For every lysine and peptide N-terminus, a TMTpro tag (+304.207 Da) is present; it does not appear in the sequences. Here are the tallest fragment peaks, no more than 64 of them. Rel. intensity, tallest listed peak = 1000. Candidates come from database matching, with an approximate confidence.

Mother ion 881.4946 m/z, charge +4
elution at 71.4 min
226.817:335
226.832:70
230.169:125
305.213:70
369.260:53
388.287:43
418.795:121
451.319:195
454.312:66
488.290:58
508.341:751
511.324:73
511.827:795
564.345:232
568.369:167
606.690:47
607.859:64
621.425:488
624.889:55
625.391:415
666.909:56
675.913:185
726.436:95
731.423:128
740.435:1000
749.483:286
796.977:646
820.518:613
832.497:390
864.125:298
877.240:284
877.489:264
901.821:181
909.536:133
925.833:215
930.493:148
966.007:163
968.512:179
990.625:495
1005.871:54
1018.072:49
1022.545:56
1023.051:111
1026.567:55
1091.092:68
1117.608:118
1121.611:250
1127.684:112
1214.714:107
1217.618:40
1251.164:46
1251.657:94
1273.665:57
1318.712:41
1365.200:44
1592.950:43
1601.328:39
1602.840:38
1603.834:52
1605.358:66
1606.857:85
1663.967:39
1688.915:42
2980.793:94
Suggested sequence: KVADLNTEIATASEEQSHGIAQIGK (near certain, 99%)
Calculated mass: 3521.9511 Da; Precursor mass error: -0.5 ppm; Share of listed intensity explained: 81%; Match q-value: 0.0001; Protein match: Mcp protein (mcp, Q6MPC5); Protein positions: 409-433; Taxon: Bdellovibrio bacteriovorus; Precursor neutral mass: 3521.949 Da; Order not fixed by the main ion series: T11-E14
Annotation:
mz,ion
740.435,b8++
511.827,b4++
508.341,y2
796.977,b9++
820.518,y5
990.625,y7
621.425,y3
625.391,b6++
832.497,b10++
864.125,b19+++
749.483,y4
877.240,parent-NH3++++
877.489,parent-NH3++++ M+1
564.345,y8++
451.319,y1
675.913,b7++
901.821,b20+++
568.369,b5++
966.007,y16++
930.493,y15++
909.536,b12-H2O++
731.423,b8-H2O++
418.795,b2++
1127.684,y8
1023.051,y17++ M+1
1214.714,y9
1251.657,y21++ M+1
305.213,whole tag
1091.092,b15++
454.312,b3++
607.859,y9++
666.909,b7-H2O++
1022.545,y17++
1026.567,b14++
1005.871,b23+++
369.260,b1++
1018.072,b14-NH3++
1251.164,y21++
1592.950,b9
1663.967,b10

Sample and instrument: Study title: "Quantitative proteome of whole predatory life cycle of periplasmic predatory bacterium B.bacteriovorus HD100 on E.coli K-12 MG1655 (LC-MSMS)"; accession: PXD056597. Biological source: Bdellovibrio bacteriovorus HD100. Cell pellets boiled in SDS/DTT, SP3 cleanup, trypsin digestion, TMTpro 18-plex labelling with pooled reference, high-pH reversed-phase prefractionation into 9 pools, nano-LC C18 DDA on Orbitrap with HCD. Conditions of this sample: strain: HD100 and K-12 MG1655; material: cell pellet; genotype: wild type; medium: Ca/HEPES buffer. Proteolysis was carried out with trypsin. Spectrometer: Orbitrap Fusion Lumos.